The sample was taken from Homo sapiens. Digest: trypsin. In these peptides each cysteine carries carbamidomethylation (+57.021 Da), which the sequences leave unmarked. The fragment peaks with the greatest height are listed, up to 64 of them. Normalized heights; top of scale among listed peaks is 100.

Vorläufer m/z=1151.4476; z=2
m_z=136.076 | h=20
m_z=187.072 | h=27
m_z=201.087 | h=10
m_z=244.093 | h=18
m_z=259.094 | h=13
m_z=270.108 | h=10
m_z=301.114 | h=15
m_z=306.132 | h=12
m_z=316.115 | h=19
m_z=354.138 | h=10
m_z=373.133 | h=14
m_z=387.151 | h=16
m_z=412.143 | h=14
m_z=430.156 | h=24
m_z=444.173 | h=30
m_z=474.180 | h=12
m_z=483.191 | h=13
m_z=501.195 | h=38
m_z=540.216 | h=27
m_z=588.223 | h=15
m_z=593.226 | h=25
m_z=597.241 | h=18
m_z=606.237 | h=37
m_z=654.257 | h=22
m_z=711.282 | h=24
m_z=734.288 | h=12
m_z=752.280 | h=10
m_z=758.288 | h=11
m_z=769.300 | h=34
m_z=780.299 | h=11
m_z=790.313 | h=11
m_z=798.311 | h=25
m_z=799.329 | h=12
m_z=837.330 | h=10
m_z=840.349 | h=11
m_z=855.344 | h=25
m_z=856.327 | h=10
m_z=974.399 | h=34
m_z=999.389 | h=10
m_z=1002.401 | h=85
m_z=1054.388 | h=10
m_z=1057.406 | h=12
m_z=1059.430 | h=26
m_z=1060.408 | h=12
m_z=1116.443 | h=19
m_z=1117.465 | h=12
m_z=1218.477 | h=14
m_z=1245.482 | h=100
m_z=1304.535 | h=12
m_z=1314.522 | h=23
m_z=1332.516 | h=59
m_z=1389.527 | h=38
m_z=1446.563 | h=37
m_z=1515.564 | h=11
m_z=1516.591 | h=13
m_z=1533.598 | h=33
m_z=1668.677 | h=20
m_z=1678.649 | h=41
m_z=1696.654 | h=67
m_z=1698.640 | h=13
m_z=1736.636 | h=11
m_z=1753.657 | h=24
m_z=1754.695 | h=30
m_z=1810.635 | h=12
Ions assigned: 136.076 is Imm-Y, 187.072 is int(GE), 201.087 is int(EA), 244.093 is int(GGE), 259.094 is int(EE), 301.114 is int(GGGE), 306.132 is y3+, 316.115 is int(GEE), 373.133 is int(GGEE), 387.151 is int(GEEA), 474.180 is y5-H2O+, 540.216 is b7+, 588.223 is y7-H2O+, 597.241 is b8+, 606.237 is y7+, 654.257 is b9+, 711.282 is b10+, 758.288 is b20-H2O++, 769.300 is y8+, 780.299 is b11-H2O+, 798.311 is b11+, 837.330 is b12-H2O+, 855.344 is b12+, 856.327 is y9+, 1002.401 is b13+, 1054.388 is b26-H2O++, 1057.406 is y12+, 1059.430 is b14+, 1116.443 is b15+, 1245.482 is b16+, 1314.522 is b17-H2O+, 1332.516 is b17+, 1389.527 is b18+, 1446.563 is b19+, 1515.564 is b20-H2O+, 1533.598 is b20+, 1678.649 is b21-H2O+, 1696.654 is b21+, 1753.657 is b22+
Best match: GGSGGSHGGGSGFGGESGGSYGGGEEAS [0.99]
Elemental formula: C90H128N30O42
Calculated mass: 2300.8802 Da
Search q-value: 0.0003
Observed mass: 2300.881 Da